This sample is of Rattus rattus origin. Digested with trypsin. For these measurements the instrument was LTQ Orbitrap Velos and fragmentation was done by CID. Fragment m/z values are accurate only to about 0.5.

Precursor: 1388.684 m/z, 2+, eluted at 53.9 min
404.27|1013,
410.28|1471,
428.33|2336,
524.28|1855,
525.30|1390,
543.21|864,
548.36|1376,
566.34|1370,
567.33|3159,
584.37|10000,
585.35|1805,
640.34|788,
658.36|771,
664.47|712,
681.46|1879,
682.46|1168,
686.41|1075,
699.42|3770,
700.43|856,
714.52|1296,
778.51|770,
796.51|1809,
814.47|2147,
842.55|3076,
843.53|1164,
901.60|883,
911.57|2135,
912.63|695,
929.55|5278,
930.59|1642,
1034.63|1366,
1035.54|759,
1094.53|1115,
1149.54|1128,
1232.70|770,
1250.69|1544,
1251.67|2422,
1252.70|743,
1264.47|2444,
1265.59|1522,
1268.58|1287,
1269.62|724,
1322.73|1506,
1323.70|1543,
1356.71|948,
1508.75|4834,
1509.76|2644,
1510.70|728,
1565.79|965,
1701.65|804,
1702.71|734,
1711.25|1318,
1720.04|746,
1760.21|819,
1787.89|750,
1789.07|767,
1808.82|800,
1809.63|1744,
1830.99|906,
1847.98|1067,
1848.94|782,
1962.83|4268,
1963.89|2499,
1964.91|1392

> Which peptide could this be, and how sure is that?
1) (itraq8)-VYFQSPPGAAGEGPGGADDDGPVRR (confidence 0.99)

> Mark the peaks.
404.27 → b1+
566.34 → y5-H2O+
567.33 → b2+
584.37 → y5+
585.35 → y5+ M+1
681.46 → y6-H2O+
686.41 → a3+
699.42 → y6+
700.43 → y6+ M+1
714.52 → b3+
796.51 → y7-H2O+
814.47 → y7+
842.55 → b4+
843.53 → b4+ M+1
901.60 → a5+
911.57 → b5-H2O+
929.55 → b5+ or y8+
1250.69 → y13-H2O+
1251.67 → b9+
1252.70 → b9+ M+1
1268.58 → y13+
1269.62 → y13+ M+1
1322.73 → b10+
1323.70 → b10+ M+1
1508.75 → b12+
1509.76 → b12+ M+1
1565.79 → b13+
1720.04 → b15+
1847.98 → b17+ or y20+
1962.83 → b18+
1963.89 → b18+ M+1

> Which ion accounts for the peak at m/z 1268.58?
That peak, m/z 1268.58, is y13+: the last 13 residues (GPGGADDDGPVRR), charge 1+.

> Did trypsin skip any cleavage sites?
Uncut after R24; total 1.

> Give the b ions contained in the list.
b1, b2, b3, b4, b9, b10, b12, b13, b15 and b18.